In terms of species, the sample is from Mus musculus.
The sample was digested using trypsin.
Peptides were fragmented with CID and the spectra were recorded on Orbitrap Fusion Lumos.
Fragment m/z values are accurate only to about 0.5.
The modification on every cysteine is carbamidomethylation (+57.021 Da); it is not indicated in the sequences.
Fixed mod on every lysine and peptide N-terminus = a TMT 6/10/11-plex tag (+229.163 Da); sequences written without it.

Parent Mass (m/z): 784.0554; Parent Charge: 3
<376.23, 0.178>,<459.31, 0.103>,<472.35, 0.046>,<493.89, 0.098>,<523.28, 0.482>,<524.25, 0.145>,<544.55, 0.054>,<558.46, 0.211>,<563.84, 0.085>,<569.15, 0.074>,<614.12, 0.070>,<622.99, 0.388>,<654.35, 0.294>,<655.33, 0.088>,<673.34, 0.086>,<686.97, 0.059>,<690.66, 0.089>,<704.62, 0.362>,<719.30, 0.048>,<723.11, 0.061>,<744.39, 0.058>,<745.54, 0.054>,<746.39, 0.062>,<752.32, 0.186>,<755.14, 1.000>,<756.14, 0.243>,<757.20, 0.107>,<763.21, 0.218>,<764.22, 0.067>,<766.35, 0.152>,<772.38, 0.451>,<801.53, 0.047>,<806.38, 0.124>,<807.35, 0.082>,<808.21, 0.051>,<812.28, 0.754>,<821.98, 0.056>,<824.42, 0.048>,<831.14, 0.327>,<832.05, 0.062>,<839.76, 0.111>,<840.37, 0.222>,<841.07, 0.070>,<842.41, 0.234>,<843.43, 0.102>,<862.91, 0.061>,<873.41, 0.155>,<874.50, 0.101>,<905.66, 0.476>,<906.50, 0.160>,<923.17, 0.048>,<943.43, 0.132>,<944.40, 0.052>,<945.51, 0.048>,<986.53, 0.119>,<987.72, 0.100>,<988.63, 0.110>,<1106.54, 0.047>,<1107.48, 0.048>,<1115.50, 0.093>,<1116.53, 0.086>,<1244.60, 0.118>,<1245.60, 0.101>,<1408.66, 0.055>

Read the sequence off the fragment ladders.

Precursor neutral mass is 2349.144 Da (m/z 784.0554, charge state 3+).

y series, read from the C-terminus, beginning at water plus a proton (19.018):
y1 376.23: +357.21 = K(+229.16)
y2 523.28: +147.05 = a gap consistent with F, or M(+15.99)
y3 654.35: +131.07 = M
y5 842.41: +188.06 = a mass that would fit G + M, or S + T
y6 943.43: +101.02 = T
y7 1106.54: +163.11 = Y
From the end of the y ladder to the whole peptide (MH+): 1243.61 = an unread stretch

b series from the N-terminal end, starting value H+ (1.007):
b ion 673.34: +672.33 = an unread stretch
b ion 744.39: +71.05 = A
b ion 873.41: +129.02 = E
b ion 986.53: +113.12 = L/I
b ion 1115.50: +128.97 = E
b ion 1244.60: +129.10 = E

Reading, N- to C-terminus: <gap 672.33>AELEEYT<gap 188.06>M<gap 147.05>K (unresolved stretches are given as masses). Mass does not tell L from I, so L stands for either.

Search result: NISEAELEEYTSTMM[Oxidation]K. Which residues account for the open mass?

672.33 Da is [TMT6plex]-NISE, whose residues add up to 672.365.
188.06 Da is ST, whose residues add up to 188.080.
147.05 Da is M[Oxidation], whose residues add up to 147.035.
Peptide mass: 2349.149 Da (calculated).

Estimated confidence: confident
Identified fragments: 376.23: y1 | 472.35: y6^2 | 493.89: b7^2 | 523.28: y2 | 524.25: y2 M+1 | 558.46: b8^2 | 622.99: b9^2 | 654.35: y3 | 673.34: b4 | 704.62: b10^2 | 744.39: b5 | 755.14: b11^2 | 824.42: y5-H2O | 839.76: y12^2 or b13-H2O^2 | 842.41: y5 | 843.43: y5 M+1 | 873.41: b6 | 874.50: b6 M+1 | 905.66: b14-H2O^2 | 943.43: y6 | 944.40: y6 M+1 | 986.53: b7 | 1106.54: y7 | 1115.50: b8 | 1244.60: b9 | 1245.60: b9 M+1